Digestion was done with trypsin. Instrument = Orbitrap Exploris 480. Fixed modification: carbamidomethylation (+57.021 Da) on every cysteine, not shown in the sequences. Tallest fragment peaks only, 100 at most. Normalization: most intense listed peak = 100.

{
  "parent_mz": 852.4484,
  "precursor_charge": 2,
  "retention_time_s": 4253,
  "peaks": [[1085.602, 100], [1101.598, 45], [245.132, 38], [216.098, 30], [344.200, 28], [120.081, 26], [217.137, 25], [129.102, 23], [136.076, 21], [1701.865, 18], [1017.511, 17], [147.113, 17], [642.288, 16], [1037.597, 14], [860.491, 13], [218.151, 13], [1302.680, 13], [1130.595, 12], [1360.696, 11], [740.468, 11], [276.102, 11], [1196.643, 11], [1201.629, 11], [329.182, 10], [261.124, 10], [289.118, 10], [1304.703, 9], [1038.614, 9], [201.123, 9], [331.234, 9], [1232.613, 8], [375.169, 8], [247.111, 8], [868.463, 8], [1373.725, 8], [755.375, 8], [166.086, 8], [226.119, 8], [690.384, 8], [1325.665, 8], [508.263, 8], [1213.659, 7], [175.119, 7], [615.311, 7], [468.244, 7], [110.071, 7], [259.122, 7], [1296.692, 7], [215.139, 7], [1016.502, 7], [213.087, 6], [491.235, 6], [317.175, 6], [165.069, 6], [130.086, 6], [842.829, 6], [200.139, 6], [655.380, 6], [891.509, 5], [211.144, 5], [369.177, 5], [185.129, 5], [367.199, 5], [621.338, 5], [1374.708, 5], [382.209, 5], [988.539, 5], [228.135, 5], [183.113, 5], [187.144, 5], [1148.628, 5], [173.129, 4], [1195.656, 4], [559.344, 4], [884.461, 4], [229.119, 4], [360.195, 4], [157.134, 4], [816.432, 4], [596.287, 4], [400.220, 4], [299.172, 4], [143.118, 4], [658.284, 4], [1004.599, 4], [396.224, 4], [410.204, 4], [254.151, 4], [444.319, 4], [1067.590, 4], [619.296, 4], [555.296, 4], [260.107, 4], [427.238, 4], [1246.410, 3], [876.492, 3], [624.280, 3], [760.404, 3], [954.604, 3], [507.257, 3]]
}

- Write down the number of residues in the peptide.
  15 amino acid residues.

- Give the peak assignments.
  - 147.11: y1+
- 218.15: y2+
- 331.23: y3+
- 444.32: y4+
- 559.34: y5+
- 690.38: y6+
- 860.49: y8+
- 1085.60: y10+
- 1213.66: y11+
- 1360.70: y12+
- 245.13: b2+
- 344.20: b3+
- 491.24: b4+
- 619.30: b5+
- 129.10: y1-H2O+
- 130.09: y1-NH3+
- 200.14: y2-H2O+
- 201.12: y2-NH3+
- 1067.59: y10-H2O+
- 1195.66: y11-H2O+
- 1196.64: y11-NH3+
- 1296.69: y12-CH4SO+
- 427.24: b4-CH4SO+
- 555.30: b5-CH4SO+
- 217.14: a2+
- 299.17: QGL internal
- 360.20: LVM[Oxidation] internal
- 375.17: VM[Oxidation]Q internal
- 396.22: PQGL internal
- 642.29: PQGLMD internal

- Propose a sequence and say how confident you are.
    MLVM[Oxidation]QPQGLMDIIAK: 0.99

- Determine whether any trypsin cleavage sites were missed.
  No missed sites.

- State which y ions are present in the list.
  y1, y2, y3, y4, y5, y6, y8, y10, y11 and y12.